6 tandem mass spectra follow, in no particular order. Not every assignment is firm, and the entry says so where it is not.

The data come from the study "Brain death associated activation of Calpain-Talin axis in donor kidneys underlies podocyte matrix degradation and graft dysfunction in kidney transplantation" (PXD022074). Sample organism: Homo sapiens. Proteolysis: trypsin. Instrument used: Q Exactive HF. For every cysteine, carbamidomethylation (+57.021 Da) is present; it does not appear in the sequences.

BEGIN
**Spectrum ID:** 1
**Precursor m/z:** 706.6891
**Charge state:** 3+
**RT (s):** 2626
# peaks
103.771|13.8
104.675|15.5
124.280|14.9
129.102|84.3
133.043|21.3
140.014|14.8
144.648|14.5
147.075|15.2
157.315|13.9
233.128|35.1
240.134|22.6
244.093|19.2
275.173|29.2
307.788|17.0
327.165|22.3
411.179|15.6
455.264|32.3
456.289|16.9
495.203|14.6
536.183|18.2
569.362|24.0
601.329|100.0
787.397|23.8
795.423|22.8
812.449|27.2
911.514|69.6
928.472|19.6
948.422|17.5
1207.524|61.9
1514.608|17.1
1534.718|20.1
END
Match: KDLLVENVPYCDAPTQKQ (prob. 90%)
Modified residues: only the fixed ones | Matched intensity: 51% | Bonds covered: 7 of 17 | Protein match: Complex III assembly factor LYRM7 (LYRM7, Q5U5X0) | Precursor neutral mass: 2117.045 Da
Peak annotations: y1 at 147.075 | y2 at 275.173 | y5 at 601.329 | y7 at 787.397 | y10 at 1207.524 | b5 at 569.362 | b7 at 812.449 | b8 at 911.514 | b7-NH3 at 795.423 | internal EN at 244.093 | internal PTQ at 327.165 | C(cam) immonium at 133.043

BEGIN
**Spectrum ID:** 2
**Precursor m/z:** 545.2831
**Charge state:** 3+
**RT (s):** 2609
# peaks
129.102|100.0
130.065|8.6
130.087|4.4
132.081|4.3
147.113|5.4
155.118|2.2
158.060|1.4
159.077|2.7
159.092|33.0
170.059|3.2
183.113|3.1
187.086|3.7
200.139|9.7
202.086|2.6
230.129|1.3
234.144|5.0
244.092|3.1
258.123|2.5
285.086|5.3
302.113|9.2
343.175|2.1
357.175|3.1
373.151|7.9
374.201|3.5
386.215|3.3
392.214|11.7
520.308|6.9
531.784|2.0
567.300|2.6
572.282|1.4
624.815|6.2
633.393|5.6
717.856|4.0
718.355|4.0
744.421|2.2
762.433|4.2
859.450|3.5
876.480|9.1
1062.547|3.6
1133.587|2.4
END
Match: AKWDAWNELKGTSK (prob. 99%)
Modified residues: none | Matched intensity: 89% | Bonds covered: 11 of 13 | Protein match: Acyl-CoA-binding protein (DBI, P07108) | Precursor neutral mass: 1632.827 Da
Peak annotations: y1 at 147.113 | y2 at 234.144 | y4 at 392.214 | y5 at 520.308 | y6 at 633.393 | y7 at 762.433 | y8 at 876.480 | y9 at 1062.547 | y9 2+ at 531.784 | y10 at 1133.587 | y10 2+ at 567.300 | y11 2+ at 624.815 | y12 2+ at 717.856 | b2 at 200.139 | b3 at 386.215 | b5 at 572.282 | y1-H2O at 129.102 | y1-NH3 at 130.087 | y3-H2O 2+ at 159.092 | y4-H2O at 374.201 | y7-H2O at 744.421 | y8-NH3 at 859.450 | b2-NH3 at 183.113 | internal GT at 159.077 | internal AW-CO at 230.129 | internal NE at 244.092 | internal AW at 258.123 | internal WD at 302.113 | internal NEL at 357.175 | internal WDA at 373.151 | y12 2+ 13C at 718.355

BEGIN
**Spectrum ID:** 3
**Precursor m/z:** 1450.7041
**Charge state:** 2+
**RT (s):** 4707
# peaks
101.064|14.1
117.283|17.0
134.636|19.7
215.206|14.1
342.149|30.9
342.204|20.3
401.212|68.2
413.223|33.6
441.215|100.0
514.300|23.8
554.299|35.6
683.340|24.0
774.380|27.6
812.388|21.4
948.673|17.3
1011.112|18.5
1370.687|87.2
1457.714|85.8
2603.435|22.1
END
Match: [Gln->pyro-Glu]-QMVVLEEEFQNISPEELKMELPER (prob. 90%)
Modified residues: cyclisation to pyroglutamate on the N-terminus | Matched intensity: 79% | Bonds covered: 10 of 23 | Protein match: Glia maturation factor gamma (GMFG, O60234) | Precursor neutral mass: 2899.394 Da
Peak annotations: y3 at 401.212 | y4 at 514.300 | y6 at 774.380 | y11 at 1370.687 | y12 at 1457.714 | b3 at 342.149 | b4 at 441.215 | b5 at 554.299 | b6 at 683.340 | b7 at 812.388 | a4 at 413.223

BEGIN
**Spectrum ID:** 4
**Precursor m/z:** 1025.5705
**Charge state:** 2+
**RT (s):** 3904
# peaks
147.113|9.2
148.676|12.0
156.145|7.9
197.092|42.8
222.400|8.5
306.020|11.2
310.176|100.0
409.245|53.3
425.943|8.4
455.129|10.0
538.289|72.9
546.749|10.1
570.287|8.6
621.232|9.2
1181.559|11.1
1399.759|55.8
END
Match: [Acetyl]-PGIVELPTLEELKVDEVK (prob. 90%)
Modified residues: acetylation on the N-terminus | Matched intensity: 77% | Bonds covered: 6 of 17 | Protein match: NADH dehydrogenase [ubiquinone] 1 alpha subcomplex subunit 8 (NDUFA8, P51970) | Precursor neutral mass: 2049.126 Da
Peak annotations: y1 at 147.113 | y12 at 1399.759 | b2 at 197.092 | b3 at 310.176 | b4 at 409.245 | b5 at 538.289

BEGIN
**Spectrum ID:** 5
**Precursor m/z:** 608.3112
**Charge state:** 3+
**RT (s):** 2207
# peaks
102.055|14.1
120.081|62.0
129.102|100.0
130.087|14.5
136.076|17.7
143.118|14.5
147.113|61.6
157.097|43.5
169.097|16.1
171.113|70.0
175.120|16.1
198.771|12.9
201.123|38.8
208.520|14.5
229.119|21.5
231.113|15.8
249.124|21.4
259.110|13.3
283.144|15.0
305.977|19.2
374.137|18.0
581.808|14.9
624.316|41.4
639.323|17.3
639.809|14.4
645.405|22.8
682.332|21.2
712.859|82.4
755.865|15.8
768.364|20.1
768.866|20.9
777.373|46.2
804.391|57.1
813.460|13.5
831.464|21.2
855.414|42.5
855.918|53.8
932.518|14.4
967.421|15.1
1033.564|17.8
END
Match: LGVEFDETTADDRKVK (prob. 99%)
Modified residues: none | Matched intensity: 71% | Bonds covered: 11 of 15 | Protein match: Fatty acid-binding protein, heart (FABP3, P05413) | Precursor neutral mass: 1821.912 Da
Peak annotations: y1 at 147.113 | y5 at 645.405 | y7 at 831.464 | y8 at 932.518 | y9 at 1033.564 | y10 2+ at 581.808 | y11 2+ at 639.323 | y12 2+ at 712.859 | y13 2+ at 777.373 | y15 2+ at 855.414 | b2 at 171.113 | y1-H2O at 129.102 | y1-NH3 at 130.087 | y7-H2O at 813.460 | y13-H2O 2+ at 768.364 | y13-NH3 2+ at 768.866 | a2 at 143.118 | internal GV at 157.097 | internal VE-CO at 201.123 | internal VE at 229.119 | E immonium at 102.055 | F immonium at 120.081 | y15 2+ 13C at 855.918

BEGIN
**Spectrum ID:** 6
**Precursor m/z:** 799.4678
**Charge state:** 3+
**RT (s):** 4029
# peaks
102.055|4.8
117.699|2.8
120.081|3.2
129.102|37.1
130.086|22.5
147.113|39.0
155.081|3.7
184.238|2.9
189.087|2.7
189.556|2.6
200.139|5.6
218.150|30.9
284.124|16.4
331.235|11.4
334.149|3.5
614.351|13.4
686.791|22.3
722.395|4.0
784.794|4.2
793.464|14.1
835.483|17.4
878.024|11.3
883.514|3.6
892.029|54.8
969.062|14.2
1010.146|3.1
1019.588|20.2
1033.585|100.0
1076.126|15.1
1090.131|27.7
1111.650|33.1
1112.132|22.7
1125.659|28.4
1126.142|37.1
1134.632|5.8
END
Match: STITSREIQTAVRLLLPGELAK (prob. 70%); alternatively TTLTSREVQTAVRLLLPGELAK (prob. 20%)
More than one sequence is compatible with the scan.
Precursor neutral mass: 2395.382 Da
Peak annotations, assuming the first: y1 at 147.113 | y2 at 218.150 | y3 at 331.235 | y6 at 614.351 | b2 at 189.087 | b13 2+ at 722.395 | b15 2+ at 835.483 | b16 2+ at 892.029 | b18 2+ at 969.062 | b19 2+ at 1033.585 | b20 2+ at 1090.131 | y1-H2O at 129.102 | y1-NH3 at 130.086 | y2-H2O at 200.139 | b16-NH3 2+ at 883.514 | prec-H2O 3+ at 793.464 | internal PG at 155.081 | internal PGE at 284.124 | E immonium at 102.055